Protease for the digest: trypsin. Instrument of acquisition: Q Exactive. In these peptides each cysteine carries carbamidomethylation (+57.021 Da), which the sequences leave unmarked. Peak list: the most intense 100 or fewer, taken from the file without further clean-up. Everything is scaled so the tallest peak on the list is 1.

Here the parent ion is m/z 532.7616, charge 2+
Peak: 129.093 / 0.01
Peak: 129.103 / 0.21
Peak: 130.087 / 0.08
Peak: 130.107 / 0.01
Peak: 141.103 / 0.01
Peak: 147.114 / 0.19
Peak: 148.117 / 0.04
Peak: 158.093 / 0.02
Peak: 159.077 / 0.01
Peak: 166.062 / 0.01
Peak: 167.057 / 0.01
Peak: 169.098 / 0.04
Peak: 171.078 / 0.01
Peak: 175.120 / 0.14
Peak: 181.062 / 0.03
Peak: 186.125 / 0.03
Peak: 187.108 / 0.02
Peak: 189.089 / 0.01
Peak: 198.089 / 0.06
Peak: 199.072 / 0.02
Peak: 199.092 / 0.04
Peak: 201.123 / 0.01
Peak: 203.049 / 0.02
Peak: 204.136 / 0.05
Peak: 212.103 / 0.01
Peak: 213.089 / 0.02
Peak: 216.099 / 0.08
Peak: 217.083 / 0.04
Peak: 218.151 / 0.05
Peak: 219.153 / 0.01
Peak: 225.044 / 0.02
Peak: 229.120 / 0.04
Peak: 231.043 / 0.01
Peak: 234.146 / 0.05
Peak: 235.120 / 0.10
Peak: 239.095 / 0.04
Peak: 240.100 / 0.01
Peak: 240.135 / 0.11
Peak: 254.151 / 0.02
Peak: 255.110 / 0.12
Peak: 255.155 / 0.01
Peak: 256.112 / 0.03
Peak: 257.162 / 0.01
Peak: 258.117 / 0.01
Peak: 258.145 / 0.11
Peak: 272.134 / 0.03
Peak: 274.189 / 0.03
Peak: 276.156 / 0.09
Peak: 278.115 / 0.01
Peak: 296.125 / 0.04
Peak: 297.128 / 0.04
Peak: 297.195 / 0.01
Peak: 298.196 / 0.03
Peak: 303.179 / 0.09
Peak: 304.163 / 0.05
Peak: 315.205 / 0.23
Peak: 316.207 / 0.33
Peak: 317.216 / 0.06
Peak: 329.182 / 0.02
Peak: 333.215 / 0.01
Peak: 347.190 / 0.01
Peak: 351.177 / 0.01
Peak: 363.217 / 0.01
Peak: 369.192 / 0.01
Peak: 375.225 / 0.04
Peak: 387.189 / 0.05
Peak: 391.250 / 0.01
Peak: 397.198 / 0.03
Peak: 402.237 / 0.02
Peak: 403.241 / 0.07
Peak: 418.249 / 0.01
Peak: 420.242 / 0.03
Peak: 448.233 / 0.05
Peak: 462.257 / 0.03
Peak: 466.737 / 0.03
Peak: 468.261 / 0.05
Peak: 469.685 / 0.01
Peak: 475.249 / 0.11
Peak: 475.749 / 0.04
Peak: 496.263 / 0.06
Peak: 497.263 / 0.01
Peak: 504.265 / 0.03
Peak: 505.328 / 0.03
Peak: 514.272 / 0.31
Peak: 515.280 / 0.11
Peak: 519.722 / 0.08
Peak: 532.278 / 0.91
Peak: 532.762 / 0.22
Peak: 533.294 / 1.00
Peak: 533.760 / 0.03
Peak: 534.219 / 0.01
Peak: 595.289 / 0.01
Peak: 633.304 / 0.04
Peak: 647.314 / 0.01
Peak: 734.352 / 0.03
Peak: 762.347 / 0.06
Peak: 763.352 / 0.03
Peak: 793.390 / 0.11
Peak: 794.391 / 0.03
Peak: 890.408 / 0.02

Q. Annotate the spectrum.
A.
| m/z | ion |
|---|---|
| 175.120 | y1 |
| 303.179 | y2 |
| 595.289 | y4 |
| 793.390 | y6 |
| 397.198 | y6++ |
| 475.249 | y7++ |
| 272.134 | b2 |
| 369.192 | b3 |
| 633.304 | b5 |
| 762.347 | b6 |
| 890.408 | b7 |
| 158.093 | y1-NH3 |
| 466.737 | y7-NH3++ |
| 255.110 | b2-NH3 |
| 351.177 | b3-H2O |
| 734.352 | a6 |
| 532.762 | parent++ |
| 256.112 | b2-NH3 isotope |
| 475.749 | y7++ isotope |
| 763.352 | b6 isotope |
| 794.391 | y6 isotope |

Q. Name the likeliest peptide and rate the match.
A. DRPTYEQR
Est. probability: 0.99

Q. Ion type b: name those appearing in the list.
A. b2, b3, b5, b6 and b7.

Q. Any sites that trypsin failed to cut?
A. No.

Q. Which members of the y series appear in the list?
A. y1, y2, y4, y6 and y7.

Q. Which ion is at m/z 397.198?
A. m/z 397.198, ion y6++, the last 6 residues (PTYEQR), charge 2+.